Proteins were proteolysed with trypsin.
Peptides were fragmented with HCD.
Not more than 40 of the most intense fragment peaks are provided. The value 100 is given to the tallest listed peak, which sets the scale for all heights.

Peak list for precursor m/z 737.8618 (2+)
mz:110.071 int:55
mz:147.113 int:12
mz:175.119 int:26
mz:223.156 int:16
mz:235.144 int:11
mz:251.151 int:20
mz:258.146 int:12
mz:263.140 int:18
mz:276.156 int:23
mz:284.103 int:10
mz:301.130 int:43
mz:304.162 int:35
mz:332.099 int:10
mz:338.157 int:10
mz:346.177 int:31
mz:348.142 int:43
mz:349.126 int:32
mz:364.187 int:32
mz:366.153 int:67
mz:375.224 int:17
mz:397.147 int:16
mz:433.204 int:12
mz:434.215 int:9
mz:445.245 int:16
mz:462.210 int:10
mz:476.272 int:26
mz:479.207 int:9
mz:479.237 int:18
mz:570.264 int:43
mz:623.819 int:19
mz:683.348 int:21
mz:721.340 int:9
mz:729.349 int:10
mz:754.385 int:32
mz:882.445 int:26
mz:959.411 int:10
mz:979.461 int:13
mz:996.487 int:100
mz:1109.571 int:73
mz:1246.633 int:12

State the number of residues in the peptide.
Peptide length = 12 residues.

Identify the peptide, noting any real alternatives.
NNHLNQAIHEER
How sure: 99%
Also possible: nothing close

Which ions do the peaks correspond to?
110.071,imm(H)
175.119,y1+
223.156,internal HL-CO
251.151,internal HL
304.162,y2+
338.157,a3+
348.142,b3-H2O+
349.126,b3-NH3+
366.153,b3+
433.204,y3+
462.210,b4-NH3+
479.237,b4+
570.264,y4+
623.819,y10++
683.348,y5+
721.340,b6+
729.349,precursor-NH3++
754.385,y6+
882.445,y7+
979.461,y8-NH3+
996.487,y8+
1109.571,y9+
1246.633,y10+

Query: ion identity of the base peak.
m/z 996.487 corresponds to y8+, i.e. the last 8 residues (NQAIHEER), charge 1+.

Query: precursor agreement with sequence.
Theory gives m/z 737.8609; the error is then +1.2 ppm.

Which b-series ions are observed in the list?
b3, b4 and b6.